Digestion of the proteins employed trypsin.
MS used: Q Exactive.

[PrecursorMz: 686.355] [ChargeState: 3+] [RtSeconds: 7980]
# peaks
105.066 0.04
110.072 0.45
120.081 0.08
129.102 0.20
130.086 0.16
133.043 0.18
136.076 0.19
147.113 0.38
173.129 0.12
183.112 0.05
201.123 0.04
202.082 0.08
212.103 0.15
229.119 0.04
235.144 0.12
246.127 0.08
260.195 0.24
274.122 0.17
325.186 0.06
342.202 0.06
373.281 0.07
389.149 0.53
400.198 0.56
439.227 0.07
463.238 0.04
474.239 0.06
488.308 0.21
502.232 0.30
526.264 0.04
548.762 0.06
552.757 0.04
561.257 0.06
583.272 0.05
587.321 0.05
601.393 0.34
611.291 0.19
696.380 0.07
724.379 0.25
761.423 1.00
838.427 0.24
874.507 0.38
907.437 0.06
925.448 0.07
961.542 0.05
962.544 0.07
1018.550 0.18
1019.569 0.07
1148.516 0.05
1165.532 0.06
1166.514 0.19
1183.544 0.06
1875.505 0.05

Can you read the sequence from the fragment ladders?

The neutral mass of the precursor (m/z 686.355, 3+) is 2056.043 Da.

y ladder, read from the C-terminal end, beginning with water plus a proton (19.018):
y1 147.113: +128.095 = K
y2 260.195: +113.082 = L/I
y3 373.281: +113.086 = L/I
y4 488.308: +115.027 = D
y5 601.393: +113.085 = L/I
y6 761.423: +160.030 = C(+57.02)
y7 874.507: +113.084 = L/I
y8 961.542: +87.035 = S
y9 1018.550: +57.008 = G
Delta (MH+ - last y): 1038.50 = an unread stretch

From a start of one proton (1.007), the b ions read from the N-terminal end:
b? 400.198: +399.191 = an unread stretch
b? 611.291: +211.093 = a gap (could be N + P, in either order)
b? 724.379: +113.088 = L/I
b? 838.427: +114.048 = N
b? 925.448: +87.021 = S
b? 1183.544: +258.096 = possibly E + E

Between the cleavages of b 925.448 and y 1018.550, by the precursor mass: 114.06 = N

Combined: <399.191><211.093>LNSNGSLC(+57.02)LDLLK. These steps give only the mass of each gap. L = Leu or Ile.

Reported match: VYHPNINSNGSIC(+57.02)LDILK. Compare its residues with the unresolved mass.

Gap 399.191 -> VYH (399.191)
Gap 211.093 -> PN (211.096)
The whole peptide comes to 2056.041 Da, against 2056.043 measured.

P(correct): 99%
Explained peaks: y1 (147.113), y2 (260.195), y3 (373.281), y4 (488.308), y5 (601.393), y6 (761.423), y7 (874.507), y8 (961.542), y9 (1018.550), b3 (400.198), b5 (611.291), b6 (724.379), b7 (838.427), b8 (925.448), b10++ (548.762), b11 (1183.544), y1-H2O (129.102), y1-NH3 (130.086), b8-H2O (907.437), b11-H2O (1165.532), b11-NH3 (1166.514), b11-H2O++ (583.272), a2 (235.144), a6 (696.380), int. SI-CO (173.129), int. SI-H2O (183.112), int. SI (201.123), int. NS (202.082), int. PN (212.103), int. LD (229.119), int. IC(+57.02)-CO (246.127), int. IC(+57.02) (274.122), int. PNI (325.186), int. LDI (342.202), int. C(+57.02)LD (389.149), int. PNIN (439.227), int. SIC(+57.02)L (474.239), int. IC(+57.02)LD (502.232), int. PNINS (526.264), imm. H (110.072), imm. C(cam) (133.043), imm. Y (136.076)